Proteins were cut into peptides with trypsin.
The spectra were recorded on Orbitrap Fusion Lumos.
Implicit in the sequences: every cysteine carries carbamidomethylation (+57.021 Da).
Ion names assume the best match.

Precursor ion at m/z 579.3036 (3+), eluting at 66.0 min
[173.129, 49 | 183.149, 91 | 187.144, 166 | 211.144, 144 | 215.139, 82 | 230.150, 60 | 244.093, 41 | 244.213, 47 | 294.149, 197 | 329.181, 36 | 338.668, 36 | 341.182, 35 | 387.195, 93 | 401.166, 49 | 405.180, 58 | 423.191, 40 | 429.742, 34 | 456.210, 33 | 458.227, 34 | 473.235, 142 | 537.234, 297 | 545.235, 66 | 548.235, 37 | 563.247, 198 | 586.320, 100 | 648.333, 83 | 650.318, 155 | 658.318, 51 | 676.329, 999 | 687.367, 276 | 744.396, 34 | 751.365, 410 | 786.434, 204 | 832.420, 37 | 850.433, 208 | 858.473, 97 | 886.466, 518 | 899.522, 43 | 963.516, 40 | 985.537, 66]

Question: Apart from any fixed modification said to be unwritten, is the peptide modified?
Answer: Yes. Modification entry: oxidation on M14.

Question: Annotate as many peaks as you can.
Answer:
294.15 → y2
423.19 → y3
537.23 → y4
650.32 → y5
751.37 → y6
850.43 → y7
963.52 → y8
563.25 → b5
676.33 → b6
338.67 → b6^2+
387.20 → b7^2+
886.47 → b8
985.54 → b9
230.15 → y2-CH4SO
405.18 → y3-H2O
473.24 → y4-CH4SO
586.32 → y5-CH4SO
687.37 → y6-CH4SO
786.43 → y7-CH4SO
832.42 → y7-H2O
899.52 → y8-CH4SO
545.24 → b5-H2O
658.32 → b6-H2O
648.33 → a6
858.47 → a8
183.15 → LP-CO internal
187.14 → TI-CO internal
211.14 → LP internal
215.14 → TI internal
244.09 → NE internal
329.18 → TIN internal
401.17 → GDDL internal
458.23 → TINE internal

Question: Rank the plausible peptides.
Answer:
1) KFGDDLPLVTINEM(ox)K: almost certain, 99%

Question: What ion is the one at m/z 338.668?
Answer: The signal at m/z 338.668 corresponds to b6^2+, namely the first 6 residues (KFGDDL), charge 2+.